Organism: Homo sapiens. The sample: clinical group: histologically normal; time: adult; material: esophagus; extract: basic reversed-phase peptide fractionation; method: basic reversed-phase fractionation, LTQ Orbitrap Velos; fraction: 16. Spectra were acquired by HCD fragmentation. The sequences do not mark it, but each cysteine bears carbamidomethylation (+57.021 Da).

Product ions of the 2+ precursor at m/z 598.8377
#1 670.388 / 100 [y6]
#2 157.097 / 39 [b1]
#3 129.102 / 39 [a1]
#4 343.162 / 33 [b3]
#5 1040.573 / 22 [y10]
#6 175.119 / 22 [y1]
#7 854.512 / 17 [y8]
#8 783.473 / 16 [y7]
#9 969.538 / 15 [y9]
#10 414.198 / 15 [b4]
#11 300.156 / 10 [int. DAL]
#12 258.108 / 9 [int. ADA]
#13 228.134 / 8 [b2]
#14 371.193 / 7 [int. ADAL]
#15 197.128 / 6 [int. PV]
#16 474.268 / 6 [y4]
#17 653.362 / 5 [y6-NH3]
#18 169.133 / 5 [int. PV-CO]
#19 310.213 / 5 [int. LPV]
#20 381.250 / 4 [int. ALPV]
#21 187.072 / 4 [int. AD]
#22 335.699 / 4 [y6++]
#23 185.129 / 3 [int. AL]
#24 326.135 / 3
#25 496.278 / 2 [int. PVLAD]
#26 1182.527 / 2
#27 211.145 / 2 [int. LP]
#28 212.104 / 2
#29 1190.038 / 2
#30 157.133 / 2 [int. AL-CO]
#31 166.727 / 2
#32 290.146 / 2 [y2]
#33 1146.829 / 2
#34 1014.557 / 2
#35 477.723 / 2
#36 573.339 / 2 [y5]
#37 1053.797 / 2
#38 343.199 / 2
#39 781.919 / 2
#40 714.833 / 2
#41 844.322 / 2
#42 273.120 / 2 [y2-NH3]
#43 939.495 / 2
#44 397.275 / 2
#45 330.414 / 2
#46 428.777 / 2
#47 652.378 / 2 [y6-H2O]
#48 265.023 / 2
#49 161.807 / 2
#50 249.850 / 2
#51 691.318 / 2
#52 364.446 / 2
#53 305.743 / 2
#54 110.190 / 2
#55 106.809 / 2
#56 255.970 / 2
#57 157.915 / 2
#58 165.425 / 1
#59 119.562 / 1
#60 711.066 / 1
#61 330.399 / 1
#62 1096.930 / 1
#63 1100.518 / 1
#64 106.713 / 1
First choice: [+43.0058]-IADALPVLADR
Match confidence: firm, 99%
Mods: carbamylation on the N-terminus
Monoisotopic mass: 1195.6561 Da
Order not fixed by the main ion series: L8-A9